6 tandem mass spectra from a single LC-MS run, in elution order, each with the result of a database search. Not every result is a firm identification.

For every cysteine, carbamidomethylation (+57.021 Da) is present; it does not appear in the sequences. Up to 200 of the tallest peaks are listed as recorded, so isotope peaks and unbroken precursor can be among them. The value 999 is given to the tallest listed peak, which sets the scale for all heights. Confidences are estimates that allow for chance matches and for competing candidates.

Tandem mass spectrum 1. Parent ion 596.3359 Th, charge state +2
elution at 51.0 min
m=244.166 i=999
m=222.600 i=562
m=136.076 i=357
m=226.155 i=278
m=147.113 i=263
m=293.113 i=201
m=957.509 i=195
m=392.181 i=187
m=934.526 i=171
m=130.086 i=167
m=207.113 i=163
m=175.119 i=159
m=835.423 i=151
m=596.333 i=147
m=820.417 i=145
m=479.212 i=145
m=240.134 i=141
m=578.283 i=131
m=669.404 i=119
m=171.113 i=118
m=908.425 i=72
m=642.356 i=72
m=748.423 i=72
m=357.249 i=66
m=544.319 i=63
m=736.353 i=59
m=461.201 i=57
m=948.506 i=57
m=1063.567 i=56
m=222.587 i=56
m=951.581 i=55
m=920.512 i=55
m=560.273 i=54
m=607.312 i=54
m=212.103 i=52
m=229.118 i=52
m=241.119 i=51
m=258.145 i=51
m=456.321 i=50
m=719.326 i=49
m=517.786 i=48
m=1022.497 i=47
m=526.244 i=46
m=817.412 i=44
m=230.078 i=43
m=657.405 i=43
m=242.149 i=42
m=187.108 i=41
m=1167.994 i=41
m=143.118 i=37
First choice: KESVYEVLPK - secure, 99%
PTMs: none; Precursor error: +2.1 ppm; Intensity explained: 62%; Protein: Uncharacterized protein At5g01610 family (KK1_043247, A0A151QZG6); Position in protein: 27-36
Ions assigned: y1-NH3+ (130.086); Imm-Y (136.076); y1+ (147.113); int. SV (187.108); y2-H2O+ (226.155); int. EV (229.118); b2-H2O+ (240.134); b2-NH3+ (241.119); y2+ (244.166); b2+ (258.145); int. YE (293.113); y3+ (357.249); int. VYE (392.181); y4+ (456.321); int. ESVY (479.212); p++ (596.333); b5+ (607.312); b6-NH3+ (719.326); b6+ (736.353); y6+ (748.423); b7-H2O+ (817.412); b7+ (835.423); a8+ (920.512); y8+ (934.526); b8+ (948.506); y9+ (1063.567)

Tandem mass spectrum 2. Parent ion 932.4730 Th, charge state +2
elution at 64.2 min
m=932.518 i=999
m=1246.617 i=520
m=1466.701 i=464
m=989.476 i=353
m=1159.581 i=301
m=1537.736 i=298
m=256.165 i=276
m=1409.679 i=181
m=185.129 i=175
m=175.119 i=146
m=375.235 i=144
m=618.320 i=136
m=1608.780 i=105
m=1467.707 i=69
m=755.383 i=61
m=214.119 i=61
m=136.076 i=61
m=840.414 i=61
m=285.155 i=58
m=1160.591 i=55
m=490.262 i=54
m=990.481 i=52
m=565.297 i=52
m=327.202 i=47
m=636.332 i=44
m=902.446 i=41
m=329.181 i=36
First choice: unknown

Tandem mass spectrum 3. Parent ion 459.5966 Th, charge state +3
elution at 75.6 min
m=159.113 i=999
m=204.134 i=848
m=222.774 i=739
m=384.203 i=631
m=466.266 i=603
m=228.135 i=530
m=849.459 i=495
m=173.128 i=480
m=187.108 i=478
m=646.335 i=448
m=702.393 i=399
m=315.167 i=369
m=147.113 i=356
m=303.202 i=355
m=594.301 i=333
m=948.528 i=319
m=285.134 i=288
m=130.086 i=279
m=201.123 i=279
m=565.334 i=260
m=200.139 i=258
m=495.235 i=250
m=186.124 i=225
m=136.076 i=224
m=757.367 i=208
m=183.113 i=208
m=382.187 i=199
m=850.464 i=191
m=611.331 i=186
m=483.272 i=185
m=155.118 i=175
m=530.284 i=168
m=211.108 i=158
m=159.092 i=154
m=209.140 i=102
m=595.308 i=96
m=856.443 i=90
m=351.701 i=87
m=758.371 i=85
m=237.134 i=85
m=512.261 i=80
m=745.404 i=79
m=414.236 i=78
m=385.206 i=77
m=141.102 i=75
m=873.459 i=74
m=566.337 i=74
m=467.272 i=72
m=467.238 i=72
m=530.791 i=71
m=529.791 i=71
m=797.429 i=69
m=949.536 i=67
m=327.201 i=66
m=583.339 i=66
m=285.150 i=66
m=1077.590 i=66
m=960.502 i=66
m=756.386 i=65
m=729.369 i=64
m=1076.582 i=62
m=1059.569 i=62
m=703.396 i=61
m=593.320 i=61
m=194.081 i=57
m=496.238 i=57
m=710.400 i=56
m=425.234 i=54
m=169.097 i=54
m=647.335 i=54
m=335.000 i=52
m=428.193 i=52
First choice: LSVQVFHVYVGK via the M+1 peak - secure, 99%
PTMs: none; Intensity explained: 64%; Protein: Rubisco LSMT substrate-binding domain-containing protein (KK1_034196, A0A151RP58); Position in protein: 364-375
Ions assigned: y1-NH3+ (130.086); Imm-Y (136.076); y1+ (147.113); a2+ (173.128); b2-H2O+ (183.113); y2-H2O+ (186.124); y2-NH3+ (187.108); int. VQ-CO (200.139); b2+ (201.123); y2+ (204.134); int. HV-CO (209.140); int. VQ (228.135); int. HV (237.134); int. FH (285.134); y3+ (303.202); int. SVQ (315.167); int. VQV (327.201); y6++ (351.701); int. VFH (384.203); int. VFH M+1 (385.206); int. SVQV (414.236); y7++ (425.234); y4+ (466.266); y4+ M+1 (467.272); int. VFHV (483.272); int. QVFH (512.261); y9-NH3++ (530.284); y5+ (565.334); y5+ M+1 (566.337); y6+ (702.393); y6+ M+1 (703.396); y7+ (849.459); y7+ M+1 (850.464); y8+ (948.528); y8+ M+1 (949.536); y9-NH3+ (1059.569); y9+ (1076.582); y9+ M+1 (1077.590)

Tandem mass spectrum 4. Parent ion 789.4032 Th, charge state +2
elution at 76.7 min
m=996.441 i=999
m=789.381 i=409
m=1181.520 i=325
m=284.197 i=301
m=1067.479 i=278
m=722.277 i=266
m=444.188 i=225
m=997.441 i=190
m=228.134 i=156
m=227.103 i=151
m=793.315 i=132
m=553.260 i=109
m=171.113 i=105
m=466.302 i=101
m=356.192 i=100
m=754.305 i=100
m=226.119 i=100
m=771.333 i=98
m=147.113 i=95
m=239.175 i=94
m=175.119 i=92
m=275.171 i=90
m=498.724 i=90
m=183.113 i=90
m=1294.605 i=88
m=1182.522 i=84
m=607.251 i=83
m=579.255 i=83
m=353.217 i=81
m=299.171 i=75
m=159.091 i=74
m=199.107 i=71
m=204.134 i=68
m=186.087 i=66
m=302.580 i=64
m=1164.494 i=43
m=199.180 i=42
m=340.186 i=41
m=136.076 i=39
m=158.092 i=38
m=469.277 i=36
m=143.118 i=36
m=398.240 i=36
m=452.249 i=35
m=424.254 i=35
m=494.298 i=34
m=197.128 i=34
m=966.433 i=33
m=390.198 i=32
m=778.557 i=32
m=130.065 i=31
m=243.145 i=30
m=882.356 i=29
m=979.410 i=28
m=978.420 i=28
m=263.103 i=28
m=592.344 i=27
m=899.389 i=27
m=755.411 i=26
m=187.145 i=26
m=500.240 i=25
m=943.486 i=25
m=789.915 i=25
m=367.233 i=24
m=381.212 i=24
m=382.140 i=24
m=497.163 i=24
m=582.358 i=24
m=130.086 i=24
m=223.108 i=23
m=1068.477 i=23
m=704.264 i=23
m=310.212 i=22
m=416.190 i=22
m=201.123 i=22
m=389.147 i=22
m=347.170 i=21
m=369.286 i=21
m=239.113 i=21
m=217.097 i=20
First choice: IGIINAPQW[+31.9898]YDAGK - probable, 90%
PTMs: dioxidation on W9; Precursor error: +2.1 ppm; Intensity explained: 68%; Protein: Chlorophyll a-b binding protein, chloroplastic (KK1_031188, A0A151RXC9); Position in protein: 118-131
Ions assigned: y1-NH3+ (130.086); Imm-Y (136.076); a2+ (143.118); y1+ (147.113); int. NA-CO (158.092); Imm-W (159.091); b2+ (171.113); int. NA (186.087); y2+ (204.134); int. PQ (226.119); int. IN (228.134); y3+ (275.171); b3+ (284.197); int. INA (299.171); int. W[+31.9898]Y (382.140); y4+ (390.198); int. GIIN (398.240); int. PQW[+31.9898] (444.188); b5-NH3+ (494.298); int. W[+31.9898]YD (497.163); y8++ (498.724); y5+ (553.260); b6+ (582.358); int. PQW[+31.9898]Y (607.251); int. PQW[+31.9898]YD (722.277); y6-NH3+ (754.305); y6+ (771.333); int. PQW[+31.9898]YDA (793.315); y7-NH3+ (882.356); y7+ (899.389); y8-NH3+ (979.410); y8+ (996.441); y8+ M+1 (997.441); y9+ (1067.479); y9+ M+1 (1068.477); y10-NH3+ (1164.494); y10+ (1181.520); y10+ M+1 (1182.522); y11+ (1294.605)

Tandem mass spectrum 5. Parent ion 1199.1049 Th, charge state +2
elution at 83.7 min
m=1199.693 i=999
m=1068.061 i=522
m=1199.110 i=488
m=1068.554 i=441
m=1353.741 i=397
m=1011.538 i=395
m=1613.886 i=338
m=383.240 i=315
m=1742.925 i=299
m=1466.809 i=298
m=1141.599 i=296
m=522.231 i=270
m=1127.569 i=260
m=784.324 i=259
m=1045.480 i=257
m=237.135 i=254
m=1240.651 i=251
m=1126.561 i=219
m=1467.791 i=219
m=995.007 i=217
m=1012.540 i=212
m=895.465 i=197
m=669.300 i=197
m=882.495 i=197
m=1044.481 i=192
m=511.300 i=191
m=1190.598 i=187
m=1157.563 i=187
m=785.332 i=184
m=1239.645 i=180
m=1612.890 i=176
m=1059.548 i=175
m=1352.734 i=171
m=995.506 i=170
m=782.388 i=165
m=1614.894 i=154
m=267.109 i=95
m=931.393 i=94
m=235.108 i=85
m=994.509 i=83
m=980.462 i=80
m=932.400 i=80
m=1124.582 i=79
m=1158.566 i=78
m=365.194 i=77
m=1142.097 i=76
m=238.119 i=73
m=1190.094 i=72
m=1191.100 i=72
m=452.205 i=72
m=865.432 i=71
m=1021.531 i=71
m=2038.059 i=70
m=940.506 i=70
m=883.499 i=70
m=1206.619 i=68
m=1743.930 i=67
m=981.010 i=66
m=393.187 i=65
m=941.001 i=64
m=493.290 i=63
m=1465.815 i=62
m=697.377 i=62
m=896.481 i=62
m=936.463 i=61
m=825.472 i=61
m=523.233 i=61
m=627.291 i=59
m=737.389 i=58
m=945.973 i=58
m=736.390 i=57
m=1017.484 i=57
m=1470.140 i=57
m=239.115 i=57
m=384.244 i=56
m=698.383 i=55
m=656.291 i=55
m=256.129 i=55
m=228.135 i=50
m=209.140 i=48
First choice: DFPGTHEFLLLDEGKWQHVK via the M+1 peak - secure, 99%
PTMs: none; Intensity explained: 55%; Protein: Sedoheptulose-1,7-bisphosphatase, chloroplastic (KK1_020103, A0A151U993); Position in protein: 224-243
Ions assigned: a2+ (235.108); int. PGT-H2O (238.119); int. PGT (256.129); int. QHV (365.194); y3+ (383.240); y3+ M+1 (384.244); int. PGTH (393.187); int. WQH (452.205); y4-H2O+ (493.290); y4+ (511.300); int. PGTHE (522.231); int. PGTHE M+1 (523.233); int. PGTHEF (669.300); y5+ (697.377); y5+ M+1 (698.383); b7+ (784.324); b7+ M+1 (785.332); y6+ (825.472); y7+ (882.495); y7+ M+1 (883.499); b8+ (931.393); b8+ M+1 (932.400); y8-NH3+ (994.509); y8-NH3+ M+1 (995.506); y8+ (1011.538); y8+ M+1 (1012.540); b9+ (1044.481); b9+ M+1 (1045.480); y9+ (1126.561); y9+ M+1 (1127.569); b10+ (1157.563); b10+ M+1 (1158.566); p-NH3++ (1190.094); p-NH3++ M+1 (1190.598); p-NH3++ M+2 (1191.100); y10+ (1239.645); y10+ M+1 (1240.651); y11+ (1352.734); y11+ M+1 (1353.741); y12+ (1465.815); y12+ M+1 (1466.809); y13+ (1612.890); y13+ M+1 (1613.886); y13+ M+2 (1614.894)

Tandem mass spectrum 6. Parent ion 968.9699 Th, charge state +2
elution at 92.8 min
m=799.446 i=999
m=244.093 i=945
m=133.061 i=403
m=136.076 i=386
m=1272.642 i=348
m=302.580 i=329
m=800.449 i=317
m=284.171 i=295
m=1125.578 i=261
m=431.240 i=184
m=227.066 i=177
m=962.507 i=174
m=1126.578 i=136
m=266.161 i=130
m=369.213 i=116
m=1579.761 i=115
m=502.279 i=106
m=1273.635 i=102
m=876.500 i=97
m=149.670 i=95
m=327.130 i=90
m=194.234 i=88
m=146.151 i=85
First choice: DQIGSYFYYPSLAFHK via the M+1 peak - secure, 99%
PTMs: none; Intensity explained: 80%; Protein: L-ascorbate oxidase isogeny (KK1_030057, A0A151S0C6); Position in protein: 119-134
Ions assigned: Imm-Y (136.076); b2-NH3+ (227.066); b2+ (244.093); y2-H2O+ (266.161); y2+ (284.171); int. PSLA (369.213); y3+ (431.240); y4+ (502.279); y7+ (799.446); y7+ M+1 (800.449); y8+ (962.507); y9+ (1125.578); y9+ M+1 (1126.578); y10+ (1272.642); y10+ M+1 (1273.635); y13+ (1579.761)

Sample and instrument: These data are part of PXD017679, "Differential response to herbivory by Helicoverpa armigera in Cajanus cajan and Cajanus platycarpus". The origin of the sample is Cajanus cajan. Digested with trypsin. MS instrument: Q Exactive HF.